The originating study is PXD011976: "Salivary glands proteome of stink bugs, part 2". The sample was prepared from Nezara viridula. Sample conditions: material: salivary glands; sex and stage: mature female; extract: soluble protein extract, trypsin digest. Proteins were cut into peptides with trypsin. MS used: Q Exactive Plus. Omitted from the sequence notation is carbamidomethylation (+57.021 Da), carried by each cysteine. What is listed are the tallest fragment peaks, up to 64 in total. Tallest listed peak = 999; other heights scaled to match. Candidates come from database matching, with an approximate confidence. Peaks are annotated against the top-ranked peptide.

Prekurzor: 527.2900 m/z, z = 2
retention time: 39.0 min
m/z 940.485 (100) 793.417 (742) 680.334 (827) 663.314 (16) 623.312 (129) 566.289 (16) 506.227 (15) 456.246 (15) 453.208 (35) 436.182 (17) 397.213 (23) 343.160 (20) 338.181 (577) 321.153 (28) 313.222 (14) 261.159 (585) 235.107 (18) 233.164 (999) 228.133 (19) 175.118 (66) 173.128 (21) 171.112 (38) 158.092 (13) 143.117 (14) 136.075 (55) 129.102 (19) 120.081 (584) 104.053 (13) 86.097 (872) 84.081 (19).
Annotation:
| m/z | ion |
|---|---|
| 86.097 | immonium L/I |
| 120.081 | immonium F |
| 136.075 | immonium Y |
| 143.117 | int. IG-CO |
| 158.092 | y1-NH3 |
| 171.112 | int. IG |
| 175.118 | y1 |
| 228.133 | int. IGG |
| 233.164 | a2 |
| 261.159 | b2 |
| 321.153 | y2-NH3 |
| 338.181 | y2 |
| 343.160 | int. GGLD |
| 397.213 | y7(2+) |
| 436.182 | y3-NH3 |
| 453.208 | y3 |
| 566.289 | y4 |
| 623.312 | y5 |
| 680.334 | y6 |
| 793.417 | y7 |
| 940.485 | y8 |
Call: IFIGGLDYR (0.65); alternatively LFIGGLDYR (0.35)
Neutral mass: 1052.565 Da